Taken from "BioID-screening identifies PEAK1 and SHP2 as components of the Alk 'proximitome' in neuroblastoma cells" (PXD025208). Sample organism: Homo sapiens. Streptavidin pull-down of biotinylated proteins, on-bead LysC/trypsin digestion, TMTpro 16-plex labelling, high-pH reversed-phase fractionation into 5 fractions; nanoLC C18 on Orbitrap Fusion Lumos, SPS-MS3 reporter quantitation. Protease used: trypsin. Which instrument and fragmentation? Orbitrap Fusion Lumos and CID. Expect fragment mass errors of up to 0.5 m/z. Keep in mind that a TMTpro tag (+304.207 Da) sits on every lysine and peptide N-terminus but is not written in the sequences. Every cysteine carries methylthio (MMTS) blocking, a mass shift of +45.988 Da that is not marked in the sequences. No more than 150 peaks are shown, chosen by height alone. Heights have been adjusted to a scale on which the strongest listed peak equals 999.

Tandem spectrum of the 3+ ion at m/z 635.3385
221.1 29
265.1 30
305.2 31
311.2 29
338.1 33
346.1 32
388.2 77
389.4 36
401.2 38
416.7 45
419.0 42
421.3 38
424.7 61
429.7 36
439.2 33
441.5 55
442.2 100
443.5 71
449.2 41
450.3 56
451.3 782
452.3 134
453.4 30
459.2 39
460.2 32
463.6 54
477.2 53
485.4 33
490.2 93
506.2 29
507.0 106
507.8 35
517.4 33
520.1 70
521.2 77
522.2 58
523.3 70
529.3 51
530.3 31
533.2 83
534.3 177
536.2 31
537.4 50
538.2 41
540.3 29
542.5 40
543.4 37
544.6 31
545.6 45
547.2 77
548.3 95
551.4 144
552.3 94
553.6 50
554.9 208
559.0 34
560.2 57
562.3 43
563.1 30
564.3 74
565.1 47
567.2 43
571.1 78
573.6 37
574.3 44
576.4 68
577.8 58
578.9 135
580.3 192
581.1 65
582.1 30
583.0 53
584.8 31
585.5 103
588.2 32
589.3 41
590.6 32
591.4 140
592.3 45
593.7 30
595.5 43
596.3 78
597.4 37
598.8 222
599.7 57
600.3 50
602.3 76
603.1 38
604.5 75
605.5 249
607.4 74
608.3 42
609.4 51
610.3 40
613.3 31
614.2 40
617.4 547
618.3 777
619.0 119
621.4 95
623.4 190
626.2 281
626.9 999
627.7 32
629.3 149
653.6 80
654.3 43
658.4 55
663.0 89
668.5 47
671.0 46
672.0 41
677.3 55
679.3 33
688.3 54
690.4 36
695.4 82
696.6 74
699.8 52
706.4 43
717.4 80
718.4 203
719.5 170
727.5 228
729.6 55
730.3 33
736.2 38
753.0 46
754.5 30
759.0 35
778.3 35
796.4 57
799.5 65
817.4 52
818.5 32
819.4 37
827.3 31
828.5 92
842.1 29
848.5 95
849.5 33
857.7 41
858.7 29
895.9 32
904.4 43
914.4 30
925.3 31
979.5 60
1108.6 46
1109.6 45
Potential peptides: {"GLLEMMETDEK": 0.90}
Explained intensity: 23%
Cleavages seen: 7 of 10
Source protein: Liprin-beta-1 (PPFIBP1, Q86W92)
Residues: 57-67
Neutral mass: 1902.994 Da
Residues the ladder does not order: G1-E4
Ions assigned: 451.3 is y1, 605.5 is b8++, 727.5 is b10++, 554.9 is b7++, 718.4 is b10-H2O++, 580.3 is y2, 629.3 is prec-H2O+++, 452.3 is y1 isotope, 848.5 is b5, 490.2 is b6++, 663.0 is b9++, 695.4 is y3, 717.4 is b4, 581.1 is y2 isotope, 979.5 is b6, 796.4 is y4, 1108.6 is b7, 849.5 is b5 isotope